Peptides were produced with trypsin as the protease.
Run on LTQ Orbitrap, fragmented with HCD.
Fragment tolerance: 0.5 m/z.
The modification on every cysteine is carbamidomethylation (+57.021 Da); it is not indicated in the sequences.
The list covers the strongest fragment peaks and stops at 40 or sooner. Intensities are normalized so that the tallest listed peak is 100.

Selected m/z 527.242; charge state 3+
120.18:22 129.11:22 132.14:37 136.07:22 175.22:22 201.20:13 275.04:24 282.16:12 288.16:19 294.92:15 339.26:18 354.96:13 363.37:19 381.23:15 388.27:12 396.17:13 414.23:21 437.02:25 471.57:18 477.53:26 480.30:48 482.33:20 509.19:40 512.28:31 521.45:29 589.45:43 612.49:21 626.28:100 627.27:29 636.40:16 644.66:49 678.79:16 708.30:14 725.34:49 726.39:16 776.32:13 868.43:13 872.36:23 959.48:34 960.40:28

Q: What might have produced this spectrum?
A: NCQAM(ox)SFVNSHLR - 99%

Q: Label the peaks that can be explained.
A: imm. F 120.18, y1 175.22, b2 275.04, y2 288.16, y6++ 363.37, y7++ 437.02, b8++ 477.53, y8++ 480.30, y4 512.28, parent-H2O+++ 521.45, y10++ 589.45, y5 626.28, y5 isotope 627.27, b6 or y6-NH3 708.30, y6 725.34, y6 isotope 726.39, y7 872.36, y8 959.48

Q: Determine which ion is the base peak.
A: Ion: y5. m/z: 626.28. Corresponds to the last 5 residues (NSHLR), charge 1+.